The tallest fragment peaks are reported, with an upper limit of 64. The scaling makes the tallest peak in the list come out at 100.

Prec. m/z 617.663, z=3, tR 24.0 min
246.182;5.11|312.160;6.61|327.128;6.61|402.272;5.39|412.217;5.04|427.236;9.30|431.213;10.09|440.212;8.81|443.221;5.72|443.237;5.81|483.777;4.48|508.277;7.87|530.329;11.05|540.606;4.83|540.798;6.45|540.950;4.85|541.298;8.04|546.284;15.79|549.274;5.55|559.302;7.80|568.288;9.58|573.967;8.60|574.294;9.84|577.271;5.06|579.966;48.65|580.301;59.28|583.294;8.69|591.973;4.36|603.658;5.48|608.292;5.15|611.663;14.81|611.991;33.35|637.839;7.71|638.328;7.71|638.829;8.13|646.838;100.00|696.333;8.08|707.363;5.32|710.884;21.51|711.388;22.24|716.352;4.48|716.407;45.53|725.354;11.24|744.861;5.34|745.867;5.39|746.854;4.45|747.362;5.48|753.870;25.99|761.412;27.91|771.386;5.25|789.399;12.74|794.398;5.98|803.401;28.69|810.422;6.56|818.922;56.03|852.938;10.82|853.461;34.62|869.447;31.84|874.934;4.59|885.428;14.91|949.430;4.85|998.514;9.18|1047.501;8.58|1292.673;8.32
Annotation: y2 = 246.18; y4 = 402.27; y5 = 530.33; y6 = 716.41; y7 = 853.46; y7^2+ = 427.24; y8^2+ = 483.78; y9^2+ = 540.80; y11 = 1292.67; y11^2+ = 646.84; y12^2+ = 710.88; y13^2+ = 761.41; y14^2+ = 818.92; y14^3+ = 546.28; y15^2+ = 869.45; y15^3+ = 579.97; b4 = 431.21; b5 = 559.30; b7 = 771.39; b8 = 885.43; b8^2+ = 443.22; b9 = 998.51; b10^2+ = 568.29; b12^2+ = 725.35; b13^2+ = 753.87; b14^2+ = 803.40; b15^2+ = 852.94; y11-H2O^2+ = 637.84; y11-NH3^2+ = 638.33; b5-H2O = 541.30; b12-H2O^2+ = 716.35; b13-H2O^2+ = 744.86; b14-H2O^2+ = 794.40; prec-H2O^3+ = 611.66; prec-NH3^3+ = 611.99; internal-PDN = 327.13; internal-PDNI = 440.21; internal-PDNIH = 577.27; y15^3+ isotope = 580.30; y11-NH3^2+ isotope = 638.83; y12^2+ isotope = 711.39
First choice: LTDTKPDNIHWQGVVK [0.70]; else LTDTKPDNLHWQGVVK [0.30]
These differ only by I and L, which have the same mass.
Neutral mass: 1849.967 Da

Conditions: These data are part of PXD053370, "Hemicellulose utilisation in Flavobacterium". organism=Flavobacterium sp. F52. Experimental condition: strain: DSM2064 (UW101); material: whole cells; medium: minimal A medium with xyloglucan. enzyme=trypsin. Acquisition was done on Orbitrap Fusion.